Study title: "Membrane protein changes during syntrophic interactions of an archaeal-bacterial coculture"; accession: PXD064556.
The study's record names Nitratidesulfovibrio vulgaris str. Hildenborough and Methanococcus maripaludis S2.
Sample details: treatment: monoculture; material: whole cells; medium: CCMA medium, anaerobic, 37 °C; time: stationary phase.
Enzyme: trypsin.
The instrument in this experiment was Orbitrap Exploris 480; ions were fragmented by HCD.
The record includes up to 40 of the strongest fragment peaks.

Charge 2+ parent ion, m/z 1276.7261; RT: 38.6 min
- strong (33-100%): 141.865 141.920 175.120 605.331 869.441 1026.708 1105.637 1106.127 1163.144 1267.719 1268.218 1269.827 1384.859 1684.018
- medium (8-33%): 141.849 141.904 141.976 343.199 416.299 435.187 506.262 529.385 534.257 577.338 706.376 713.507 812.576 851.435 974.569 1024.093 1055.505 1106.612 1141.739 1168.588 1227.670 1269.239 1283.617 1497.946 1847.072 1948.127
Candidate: VKDYVTYGEIDKDTLVALILKR (prob. 0.99)
Modified residues: none | Molecular formula: C117H194N28O35 | Calculated monoisotopic mass: 2551.4261 Da | Mass error: +4.5 ppm | Bonds covered: 16 of 21 | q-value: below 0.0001 | From protein: Large ribosomal subunit protein uL30 (rpl30, Q6LXD2) | Organism: Methanococcus maripaludis | Observed mass: 2551.438 Da
Annotated peaks:
175.120 → y1
343.199 → b3
416.299 → y3
506.262 → b4
529.385 → y4
577.338 → a5
605.331 → b5
706.376 → b6
713.507 → y6
812.576 → y7
851.435 → b7-H2O
869.441 → b7
974.569 → y17^2
1024.093 → y18^2
1026.708 → y9
1055.505 → b9
1105.637 → y19^2
1141.739 → y10
1163.144 → y20^2
1168.588 → b10
1267.719 → precursor-H2O^2
1268.218 → precursor-NH3^2
1269.827 → y11
1283.617 → b11
1384.859 → y12
1497.946 → y13
1684.018 → y15
1847.072 → y16
1948.127 → y17